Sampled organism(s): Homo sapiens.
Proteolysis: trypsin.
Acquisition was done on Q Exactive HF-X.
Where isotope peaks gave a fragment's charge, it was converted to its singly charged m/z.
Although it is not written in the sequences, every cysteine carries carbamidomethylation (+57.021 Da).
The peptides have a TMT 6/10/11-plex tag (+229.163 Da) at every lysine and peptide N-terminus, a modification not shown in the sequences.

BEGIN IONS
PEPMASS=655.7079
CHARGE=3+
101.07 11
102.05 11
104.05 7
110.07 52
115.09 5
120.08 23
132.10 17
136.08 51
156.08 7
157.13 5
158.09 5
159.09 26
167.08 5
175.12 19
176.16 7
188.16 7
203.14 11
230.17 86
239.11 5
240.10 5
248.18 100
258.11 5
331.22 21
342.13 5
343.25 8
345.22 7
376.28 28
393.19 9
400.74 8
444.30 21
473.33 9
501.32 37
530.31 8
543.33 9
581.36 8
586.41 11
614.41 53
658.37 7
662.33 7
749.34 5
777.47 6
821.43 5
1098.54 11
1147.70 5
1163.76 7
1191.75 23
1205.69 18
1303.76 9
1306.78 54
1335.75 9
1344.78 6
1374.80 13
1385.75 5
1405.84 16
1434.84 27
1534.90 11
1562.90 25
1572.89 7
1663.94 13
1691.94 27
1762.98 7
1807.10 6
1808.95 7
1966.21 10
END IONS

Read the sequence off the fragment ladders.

Converting the precursor at m/z 655.7079 (3+) to neutral mass gives 1964.102 Da.

b ladder as read from the N-terminus, with a proton (1.007) as the base:
b1 331.22: +330.21 = T with the terminal +229.16
b2 444.30: +113.08 = L/I
b3 501.32: +57.02 = G
b4 614.41: +113.09 = L/I
b5 777.47: +163.06 = Y
b7 1191.75: +414.28 = perhaps G + K(+229.16) (order unknown)
b8 1306.78: +115.03 = D
b9 1434.84: +128.06 = Q
b10 1562.90: +128.06 = Q
b11 1691.94: +129.04 = E
b12 1762.98: +71.04 = A
Subtracting water and the last b ion from MH+: 184.12 = perhaps A + L/I (order unknown)

So far the sequence reads TLGLY[414.28 Da]DQQEA[184.12 Da], with masses in place of the unread parts. Leu and Ile weigh the same, so both are written L.

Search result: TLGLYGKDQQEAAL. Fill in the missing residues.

414.28 Da is GK(tmt), whose residues add up to 414.279.
184.12 Da is AL, whose residues add up to 184.121.
Whole peptide: calculated 1964.098 Da, measured 1964.102.

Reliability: firm, 99%
Fragment matches:
  101.07 Q immonium
  102.05 E immonium
  132.10 y1+
  136.08 Y immonium
  203.14 y2+
  230.17 tag ion
  331.22 b1+
  444.30 b2+
  473.33 a3+
  501.32 b3+
  530.31 int GKD
  586.41 a4+
  614.41 b4+
  658.37 int GKDQ
  777.47 b5+
  1163.76 a7+
  1191.75 b7+
  1306.78 b8+
  1434.84 b9+
  1534.90 a10+
  1562.90 b10+
  1663.94 a11+
  1691.94 b11+
  1762.98 b12+